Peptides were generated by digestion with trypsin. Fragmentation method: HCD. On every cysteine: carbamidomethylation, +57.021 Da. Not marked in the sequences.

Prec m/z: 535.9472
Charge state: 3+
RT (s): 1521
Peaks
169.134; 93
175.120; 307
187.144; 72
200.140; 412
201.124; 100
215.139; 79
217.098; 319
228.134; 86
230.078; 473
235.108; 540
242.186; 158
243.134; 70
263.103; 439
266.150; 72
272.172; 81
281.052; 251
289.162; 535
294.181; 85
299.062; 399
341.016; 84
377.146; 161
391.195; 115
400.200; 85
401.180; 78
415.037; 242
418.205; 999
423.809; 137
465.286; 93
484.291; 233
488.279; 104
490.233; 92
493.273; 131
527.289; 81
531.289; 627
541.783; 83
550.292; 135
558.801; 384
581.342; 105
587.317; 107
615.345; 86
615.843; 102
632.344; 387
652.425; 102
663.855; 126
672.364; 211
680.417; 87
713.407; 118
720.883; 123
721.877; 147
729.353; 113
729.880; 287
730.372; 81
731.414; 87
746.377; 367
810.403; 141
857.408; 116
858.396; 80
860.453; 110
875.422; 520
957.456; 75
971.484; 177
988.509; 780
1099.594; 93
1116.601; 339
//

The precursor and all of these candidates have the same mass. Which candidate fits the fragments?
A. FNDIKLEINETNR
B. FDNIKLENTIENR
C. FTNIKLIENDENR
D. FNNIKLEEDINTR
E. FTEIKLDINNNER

Option B.

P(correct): 99%
Peak labels: 175.120: y1, 187.144: int(TI-CO), 200.140: int(NI-CO), 215.139: int(TI), 228.134: int(NI), 230.078: int(DN), 235.108: a2, 242.186: int(IK), 243.134: int(LE), 263.103: b2, 266.150: y4^2+, 289.162: y2, 377.146: b3, 400.200: y3-H2O, 401.180: y3-NH3, 418.205: y3, 490.233: b4, 531.289: y4, 550.292: y9-NH3^2+, 558.801: y9^2+, 615.345: y10^2+, 615.843: y10^2+ iso1, 632.344: y5, 663.855: y11-NH3^2+, 672.364: y11^2+, 713.407: b6-H2O, 720.883: y12-H2O^2+, 729.353: y6-NH3, 729.880: y12^2+, 731.414: b6, 746.377: y6, 857.408: y7-H2O, 858.396: y7-NH3, 860.453: b7, 875.422: y7, 957.456: b8-NH3, 971.484: y8-NH3, 988.509: y8, 1116.601: y9